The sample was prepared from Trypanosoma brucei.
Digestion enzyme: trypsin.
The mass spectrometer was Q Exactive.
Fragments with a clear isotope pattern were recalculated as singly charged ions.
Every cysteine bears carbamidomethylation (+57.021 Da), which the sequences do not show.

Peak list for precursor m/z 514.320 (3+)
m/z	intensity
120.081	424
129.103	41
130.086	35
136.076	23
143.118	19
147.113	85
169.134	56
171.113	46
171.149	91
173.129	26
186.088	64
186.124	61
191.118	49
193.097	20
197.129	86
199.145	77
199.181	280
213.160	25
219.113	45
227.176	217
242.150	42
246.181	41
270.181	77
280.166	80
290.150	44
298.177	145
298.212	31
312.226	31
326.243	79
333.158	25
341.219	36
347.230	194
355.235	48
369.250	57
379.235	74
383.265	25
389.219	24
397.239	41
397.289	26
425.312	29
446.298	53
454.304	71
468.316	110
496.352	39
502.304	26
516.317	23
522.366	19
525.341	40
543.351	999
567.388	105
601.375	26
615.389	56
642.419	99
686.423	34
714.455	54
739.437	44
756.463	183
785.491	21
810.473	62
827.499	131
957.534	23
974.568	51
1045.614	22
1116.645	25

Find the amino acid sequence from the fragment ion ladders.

In neutral form, the 3+ precursor at m/z 514.320 has a mass of 1539.938 Da.

y-ion ladder, read starting at the C-terminus, from H2O plus a proton (19.018):
y1 147.113: +128.095 = K
y2 246.181: +99.068 = V
y3 347.230: +101.049 = T
y4 446.298: +99.068 = V
y5 543.351: +97.053 = P
y6 642.419: +99.068 = V
y7 756.463: +114.044 = N
y8 827.499: +71.036 = A
y9 974.568: +147.069 = F
y10 1045.614: +71.046 = A
y11 1116.645: +71.031 = A
Going from the last y ion to the whole peptide (MH+): 424.30 = a gap, not read here

b series, read from the N-terminus, starting from a proton (1.007):
b2 227.176: +226.169 = perhaps L/I + L/I
b3 326.243: +99.067 = V
b4 425.312: +99.069 = V
b5 496.352: +71.040 = A
b6 567.388: +71.036 = A
b7 714.455: +147.067 = F
b8 785.491: +71.036 = A

Result: [gap 226.169]VVAAFANVPVTVK, incomplete where a mass is shown.

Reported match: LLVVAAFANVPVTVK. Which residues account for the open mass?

226.169 = LL (calculated 226.168)
Its calculated mass is 1539.939 Da, and the precursor gives 1539.938.

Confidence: very high, 99%
Explained peaks:
immonium F 120.081
y1-H2O 129.103
y1-NH3 130.086
internal VA-CO 143.118
y1 147.113
internal VP-CO 169.134
internal VA 171.113
internal VV-CO 171.149
internal AN 186.088
internal AF-CO 191.118
internal VP 197.129
internal VV 199.145
a2 199.181
internal LV 213.160
internal AF 219.113
b2 227.176
internal VAA 242.150
y2 246.181
internal VVA 270.181
internal PVT-H2O 280.166
internal AAF 290.150
internal PVT 298.177
internal LVV 312.226
b3 326.243
internal FAN 333.158
internal VVAA 341.219
y3 347.230
internal LVVA 383.265
internal VAAF 389.219
b4 425.312
y4 446.298
b5 496.352
y5-H2O 525.341
y5 543.351
b6 567.388
y6 642.419
b7 714.455
y7-NH3 739.437
y7 756.463
b8 785.491
y8-NH3 810.473
y8 827.499
y9-NH3 957.534
y9 974.568
y10 1045.614
y11 1116.645